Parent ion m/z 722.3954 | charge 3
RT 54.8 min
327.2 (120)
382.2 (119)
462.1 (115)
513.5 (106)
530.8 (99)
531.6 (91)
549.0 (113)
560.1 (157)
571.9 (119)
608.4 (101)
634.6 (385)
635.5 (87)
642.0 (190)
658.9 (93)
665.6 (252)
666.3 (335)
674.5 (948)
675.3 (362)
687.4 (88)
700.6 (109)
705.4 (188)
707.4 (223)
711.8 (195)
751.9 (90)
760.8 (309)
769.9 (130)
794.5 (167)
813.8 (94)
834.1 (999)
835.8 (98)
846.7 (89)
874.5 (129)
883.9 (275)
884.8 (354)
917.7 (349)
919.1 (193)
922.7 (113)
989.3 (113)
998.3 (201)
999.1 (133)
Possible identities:
1) AVASAVFGDPTKVKYTPTNAK	confident
Mods: none | Formula: C98H157N25O30 | Monoisotopic mass: 2164.1528 Da | Explained intensity: 44% | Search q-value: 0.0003 | Observed mass: 2164.164 Da
Fragment matches:
- 794.5: y7
- 922.7: y8
- 674.5: y12^2+
- 760.8: y14^2+
- 834.1: y15^2+
- 883.9: y16^2+
- 919.1: y17^2+
- 998.3: y19^2+
- 917.7: b18^2+
- 382.2: b5-H2O

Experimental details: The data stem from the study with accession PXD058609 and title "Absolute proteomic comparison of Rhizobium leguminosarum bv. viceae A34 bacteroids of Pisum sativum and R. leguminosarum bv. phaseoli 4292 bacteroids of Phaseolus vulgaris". The sample: material: root nodule bacteroids. Proteolysis was carried out with trypsin. Mass spectrometer LTQ Orbitrap, fragmentation CID. MS2 resolution: low (0.5 m/z tolerance).